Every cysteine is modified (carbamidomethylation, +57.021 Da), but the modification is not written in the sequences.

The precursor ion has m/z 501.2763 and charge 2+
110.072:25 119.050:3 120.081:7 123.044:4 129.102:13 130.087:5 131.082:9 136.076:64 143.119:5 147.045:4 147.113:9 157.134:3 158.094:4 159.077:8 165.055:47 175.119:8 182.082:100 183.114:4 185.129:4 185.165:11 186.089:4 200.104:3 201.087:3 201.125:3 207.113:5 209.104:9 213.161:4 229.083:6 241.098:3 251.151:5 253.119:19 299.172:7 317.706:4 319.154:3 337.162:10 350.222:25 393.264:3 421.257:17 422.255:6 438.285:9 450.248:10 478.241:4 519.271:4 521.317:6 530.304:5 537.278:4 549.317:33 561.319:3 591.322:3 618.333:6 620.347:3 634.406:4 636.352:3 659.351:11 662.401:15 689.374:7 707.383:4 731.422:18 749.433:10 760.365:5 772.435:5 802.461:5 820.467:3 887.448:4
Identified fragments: {"182.082": "y_1", "253.119": "y_2", "213.161": "b_2", "350.222": "b_3", "421.257": "b_4", "549.317": "b_5", "662.401": "b_6", "749.433": "b_7", "820.467": "b_8", "731.422": "b_7-18", "802.461": "b_8-18", "185.165": "a_2", "393.264": "a_4", "634.406": "a_6", "131.082": "internal SA-28", "159.077": "internal SA", "183.114": "internal IS-18", "200.104": "internal AQ", "201.125": "internal IS", "209.104": "internal HA", "251.151": "internal LH", "337.162": "internal HAQ", "450.248": "internal LHAQ", "110.072": "imm. H", "136.076": "imm. Y"}
Suggested sequence: VLHAQISAY
Match probability: 99%
Could also be: none close
Modified residues: none; Calculated mass: 1000.5342 Da; Share of listed intensity explained: 64%; Cleavages seen: 7 of 8; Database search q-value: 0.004; Measured neutral mass: 1000.538 Da; Peptide ends: one end was not made by the enzyme

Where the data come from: The sample originates from Bombyx mori. Experimental condition: material: whole animal; time: pupa, day 3 post-pupation; stage: pupa. Cleaved with trypsin. The spectra come from Orbitrap Exploris 480, and fragmentation was by HCD.